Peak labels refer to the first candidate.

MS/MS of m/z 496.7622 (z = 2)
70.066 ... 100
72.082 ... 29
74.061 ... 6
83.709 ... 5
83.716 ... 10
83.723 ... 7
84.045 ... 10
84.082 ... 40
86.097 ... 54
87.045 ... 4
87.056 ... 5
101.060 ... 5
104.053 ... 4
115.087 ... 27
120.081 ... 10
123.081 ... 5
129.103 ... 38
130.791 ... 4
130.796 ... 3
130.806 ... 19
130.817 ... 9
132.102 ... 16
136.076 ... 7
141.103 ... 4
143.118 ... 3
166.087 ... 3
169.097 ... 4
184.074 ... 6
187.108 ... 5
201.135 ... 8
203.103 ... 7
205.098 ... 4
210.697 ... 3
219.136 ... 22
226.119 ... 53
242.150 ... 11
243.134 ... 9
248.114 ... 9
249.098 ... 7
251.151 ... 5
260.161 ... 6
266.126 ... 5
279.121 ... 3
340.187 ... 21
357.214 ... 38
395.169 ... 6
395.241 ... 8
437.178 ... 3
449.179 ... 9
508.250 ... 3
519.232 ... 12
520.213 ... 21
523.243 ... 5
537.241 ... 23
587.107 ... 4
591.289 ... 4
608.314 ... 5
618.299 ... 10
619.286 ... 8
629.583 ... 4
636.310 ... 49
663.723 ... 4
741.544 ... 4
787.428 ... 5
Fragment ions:
* 132.102 = y1
* 260.161 = y2
* 357.214 = y3
* 266.126 = b2
* 395.169 = b3
* 537.241 = b5
* 636.310 = b6
* 242.150 = y2-H2O
* 243.134 = y2-NH3
* 340.187 = y3-NH3
* 248.114 = b2-H2O
* 249.098 = b2-NH3
* 449.179 = b4-NH3
* 519.232 = b5-H2O
* 520.213 = b5-NH3
* 618.299 = b6-H2O
* 619.286 = b6-NH3
* 608.314 = a6
* 226.119 = PQ internal
* 70.066 = P immonium
* 72.082 = V immonium
* 84.045 = E-H2O immonium
* 86.097 = L/I immonium
Peptide: QHEAAVPQL
Estimated confidence: very high
PTMs: none
Molecular formula: C43H69N13O14
Monoisotopic mass: 991.5087 Da
Precursor error: +1.2 ppm
Explained intensity: 61%
Cleavages seen: 6 of 8
Protein's organism: Homo sapiens
Observed mass: 991.510 Da
Order taken from the database: Q1-H2

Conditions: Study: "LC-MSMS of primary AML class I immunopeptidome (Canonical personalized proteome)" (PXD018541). The sample under study is from Homo sapiens. Sample conditions: material: leukemic blasts; clinical group: acute myeloid leukemia; extract: MHC class I peptides. The peptides were measured without protease digestion. The peptides were measured on Q Exactive HF.